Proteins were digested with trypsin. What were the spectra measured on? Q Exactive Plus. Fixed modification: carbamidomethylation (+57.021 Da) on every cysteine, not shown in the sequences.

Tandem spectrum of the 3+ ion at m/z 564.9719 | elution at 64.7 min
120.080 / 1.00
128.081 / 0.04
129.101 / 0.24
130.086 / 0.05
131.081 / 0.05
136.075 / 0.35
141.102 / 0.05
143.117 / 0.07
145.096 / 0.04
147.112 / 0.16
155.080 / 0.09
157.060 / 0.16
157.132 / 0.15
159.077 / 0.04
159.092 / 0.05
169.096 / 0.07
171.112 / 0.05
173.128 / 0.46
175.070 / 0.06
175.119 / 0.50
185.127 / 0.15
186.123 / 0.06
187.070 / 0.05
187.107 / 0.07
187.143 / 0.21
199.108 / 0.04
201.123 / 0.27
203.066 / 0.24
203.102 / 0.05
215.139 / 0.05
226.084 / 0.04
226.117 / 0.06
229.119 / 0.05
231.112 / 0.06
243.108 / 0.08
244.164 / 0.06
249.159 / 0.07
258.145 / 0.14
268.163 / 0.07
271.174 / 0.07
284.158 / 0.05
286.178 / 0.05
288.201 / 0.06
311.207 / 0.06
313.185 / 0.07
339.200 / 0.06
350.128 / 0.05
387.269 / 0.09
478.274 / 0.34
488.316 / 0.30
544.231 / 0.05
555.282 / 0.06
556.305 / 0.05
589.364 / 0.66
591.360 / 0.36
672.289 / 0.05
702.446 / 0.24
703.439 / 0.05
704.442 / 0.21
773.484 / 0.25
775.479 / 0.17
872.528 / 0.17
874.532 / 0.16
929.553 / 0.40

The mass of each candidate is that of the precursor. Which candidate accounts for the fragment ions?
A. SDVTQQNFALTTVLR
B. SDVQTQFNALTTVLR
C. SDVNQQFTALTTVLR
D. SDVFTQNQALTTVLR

Answer: C (SDVNQQFTALTTVLR).

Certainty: 0.90
Fragment assignments:
- y1, 175.119
- y2, 288.201
- y3, 387.269
- y4, 488.316
- y5, 589.364
- y6, 702.446
- y7, 773.484
- y8, 874.532
- b2, 203.066
- b5, 544.231
- b6, 672.289
- y2-NH3, 271.174
- y5-H2O²⁺, 286.178
- a2, 175.070
- imm F, 120.080
Another precursor seems to contribute: SLGPALLGFVR, 2+, precursor 565.34. Ions: b2 201.123, b3 258.145, y4 478.274, y5 591.360, y6 704.442, y7 775.479, y8 872.528, y9 929.553